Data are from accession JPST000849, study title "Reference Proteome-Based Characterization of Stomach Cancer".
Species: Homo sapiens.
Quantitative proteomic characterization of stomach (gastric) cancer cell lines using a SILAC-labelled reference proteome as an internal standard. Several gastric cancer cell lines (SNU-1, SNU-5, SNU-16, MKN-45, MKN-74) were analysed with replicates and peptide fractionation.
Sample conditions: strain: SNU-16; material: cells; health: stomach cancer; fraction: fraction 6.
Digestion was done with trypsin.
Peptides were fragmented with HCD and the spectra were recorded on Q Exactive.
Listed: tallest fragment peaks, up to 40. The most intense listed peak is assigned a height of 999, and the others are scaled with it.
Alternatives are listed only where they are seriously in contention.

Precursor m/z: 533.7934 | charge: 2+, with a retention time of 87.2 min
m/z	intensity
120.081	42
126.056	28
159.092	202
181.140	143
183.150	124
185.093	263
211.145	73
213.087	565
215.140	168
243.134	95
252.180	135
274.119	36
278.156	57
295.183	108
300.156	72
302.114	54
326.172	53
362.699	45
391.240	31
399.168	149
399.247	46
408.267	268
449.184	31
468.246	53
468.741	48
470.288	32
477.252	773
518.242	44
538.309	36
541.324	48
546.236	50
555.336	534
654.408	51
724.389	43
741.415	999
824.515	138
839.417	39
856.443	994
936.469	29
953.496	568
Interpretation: IPDWFLNR(+6.02)
Confidence: confident
Modifications: a heavy SILAC label on R8 | Chemical formula: C45[13C]6H73N13O12 | Theoretical neutral mass: 1065.5703 Da | Backbone bonds with an ion: 7 of 7 | Protein match: Small ribosomal subunit protein uS13 (RPS18, P62269) | Protein positions: 79-86 | Taxon: Homo sapiens | Neutral mass: 1065.572 Da | Residues whose order the peaks leave open: none
Matched peaks:
- y1, 181.140
- y2, 295.183
- y3, 408.267
- y4, 555.336
- y5, 741.415
- y6, 856.443
- y7, 953.496
- y7(2+), 477.252
- b2, 211.145
- b3, 326.172
- y2-17, 278.156
- y3-17, 391.240
- y4-17, 538.309
- y5-17, 724.389
- y5-17(2+), 362.699
- y6-17, 839.417
- y7-17, 936.469
- y7-18(2+), 468.246
- y7-17(2+), 468.741
- a2, 183.150
- int. PD-28, 185.093
- int. PD, 213.087
- int. DW-28, 274.119
- int. DW, 302.114
- int. PDW, 399.168
- int. DWF, 449.184
- int. PDWF, 546.236
- imm F, 120.081
- imm W, 159.092